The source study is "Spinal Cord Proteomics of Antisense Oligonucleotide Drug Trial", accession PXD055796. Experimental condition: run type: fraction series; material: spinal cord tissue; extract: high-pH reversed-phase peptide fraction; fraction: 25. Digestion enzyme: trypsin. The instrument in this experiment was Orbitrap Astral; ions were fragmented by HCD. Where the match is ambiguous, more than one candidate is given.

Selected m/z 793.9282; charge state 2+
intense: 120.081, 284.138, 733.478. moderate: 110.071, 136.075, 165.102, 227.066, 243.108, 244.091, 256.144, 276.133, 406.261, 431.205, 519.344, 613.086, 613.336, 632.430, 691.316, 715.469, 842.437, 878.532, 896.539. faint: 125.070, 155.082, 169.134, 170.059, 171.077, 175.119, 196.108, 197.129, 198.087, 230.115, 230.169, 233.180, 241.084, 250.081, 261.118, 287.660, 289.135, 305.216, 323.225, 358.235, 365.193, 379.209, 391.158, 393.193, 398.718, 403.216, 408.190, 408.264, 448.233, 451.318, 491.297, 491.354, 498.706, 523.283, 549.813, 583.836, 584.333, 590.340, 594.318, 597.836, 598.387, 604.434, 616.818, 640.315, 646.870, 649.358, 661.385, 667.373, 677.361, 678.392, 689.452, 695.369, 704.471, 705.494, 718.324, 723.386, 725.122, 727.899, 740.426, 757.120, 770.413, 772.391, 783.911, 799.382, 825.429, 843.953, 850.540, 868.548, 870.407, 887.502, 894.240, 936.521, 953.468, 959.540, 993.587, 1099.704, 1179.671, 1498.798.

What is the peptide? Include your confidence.
[TMTpro]-TIITYPWFQN
Certainty: confident, 99%

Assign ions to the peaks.
* 261.118 = y_2
* 408.190 = y_3
* 691.316 = y_5
* 406.261 = b_1
* 519.344 = b_2
* 632.430 = b_3
* 733.478 = b_4
* 896.539 = b_5
* 993.587 = b_6
* 1179.671 = b_7
* 243.108 = y_2-H2O
* 244.091 = y_2-NH3
* 391.158 = y_3-NH3
* 715.469 = b_4-H2O
* 878.532 = b_5-H2O
* 491.354 = a_2
* 604.434 = a_3
* 868.548 = a_5
* 256.144 = internal PW-CO
* 276.133 = internal FQ
* 284.138 = internal PW
* 431.205 = internal PWF
* 120.081 = imm. F
* 136.075 = imm. Y
* 305.216 = intact tag